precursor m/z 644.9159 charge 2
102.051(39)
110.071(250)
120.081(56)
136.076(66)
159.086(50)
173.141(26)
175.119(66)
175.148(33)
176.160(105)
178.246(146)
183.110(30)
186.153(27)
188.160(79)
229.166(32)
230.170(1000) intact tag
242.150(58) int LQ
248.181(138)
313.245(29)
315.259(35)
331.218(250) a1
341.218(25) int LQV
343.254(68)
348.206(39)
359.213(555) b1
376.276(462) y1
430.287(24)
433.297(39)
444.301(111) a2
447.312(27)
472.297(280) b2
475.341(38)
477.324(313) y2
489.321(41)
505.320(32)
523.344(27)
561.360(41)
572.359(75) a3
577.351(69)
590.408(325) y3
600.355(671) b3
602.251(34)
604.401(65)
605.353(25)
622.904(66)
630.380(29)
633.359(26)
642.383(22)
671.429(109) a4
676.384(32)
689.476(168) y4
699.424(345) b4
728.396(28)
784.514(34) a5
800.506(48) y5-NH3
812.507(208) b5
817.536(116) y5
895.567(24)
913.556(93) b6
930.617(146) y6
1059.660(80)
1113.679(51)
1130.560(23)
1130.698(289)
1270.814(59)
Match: [+229.1629]-ELQVLTK[+229.1629] 99%
PTMs: a TMT 6/10/11-plex tag on the N-terminus and a TMT 6/10/11-plex tag on K7 | Calculated mass: 1287.8168 Da | Precursor error: +0.4 ppm | Matched intensity: 68% | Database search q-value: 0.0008 | Order not fixed by the main ion series: none

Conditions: Sampled organism(s): Homo sapiens. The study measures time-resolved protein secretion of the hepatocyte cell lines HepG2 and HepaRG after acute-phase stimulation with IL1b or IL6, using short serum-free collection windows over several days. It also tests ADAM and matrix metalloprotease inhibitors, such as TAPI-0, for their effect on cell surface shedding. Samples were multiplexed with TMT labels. Recorded for this sample: material: secretome (cell culture supernatant). The protein sample was treated with trypsin for digestion. The instrument used was Q Exactive.